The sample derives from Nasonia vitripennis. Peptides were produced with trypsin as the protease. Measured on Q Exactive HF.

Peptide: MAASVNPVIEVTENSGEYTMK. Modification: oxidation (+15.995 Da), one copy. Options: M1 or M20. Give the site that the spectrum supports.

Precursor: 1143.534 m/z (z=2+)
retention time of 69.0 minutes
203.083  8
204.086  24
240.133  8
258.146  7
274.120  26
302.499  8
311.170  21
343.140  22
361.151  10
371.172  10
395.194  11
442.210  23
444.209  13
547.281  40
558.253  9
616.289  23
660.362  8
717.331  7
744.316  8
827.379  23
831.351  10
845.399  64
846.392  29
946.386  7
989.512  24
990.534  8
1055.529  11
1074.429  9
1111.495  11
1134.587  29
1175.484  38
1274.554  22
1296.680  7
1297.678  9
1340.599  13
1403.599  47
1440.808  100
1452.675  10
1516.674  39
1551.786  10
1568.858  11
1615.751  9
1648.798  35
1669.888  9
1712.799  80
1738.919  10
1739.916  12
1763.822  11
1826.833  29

On the basis of y(12) at 1403.599, y(13) at 1516.674 and y(15) at 1712.799, the site that fits is M20, not M1. MAASVNPVIEVTENSGEYTM[+15.9949]K, with M20 as the site.

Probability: 99%
Explained peaks: y(3) = 395.194, y(4) = 558.253, y(6) = 744.316, y(7) = 831.351, y(9) = 1074.429, y(10) = 1175.484, y(11) = 1274.554, y(12) = 1403.599, y(13) = 1516.674, y(14) = 1615.751, y(15) = 1712.799, y(16) = 1826.833, b(2) = 203.083, b(3) = 274.120, b(4) = 361.151, y(13)-CH4SO = 1452.675, y(15)-CH4SO = 1648.798, b(4)-H2O = 343.140, b(5)-H2O = 442.210, ASV-H2O internal = 240.133, ASV internal = 258.146, VNP internal = 311.170, VTEN internal = 444.209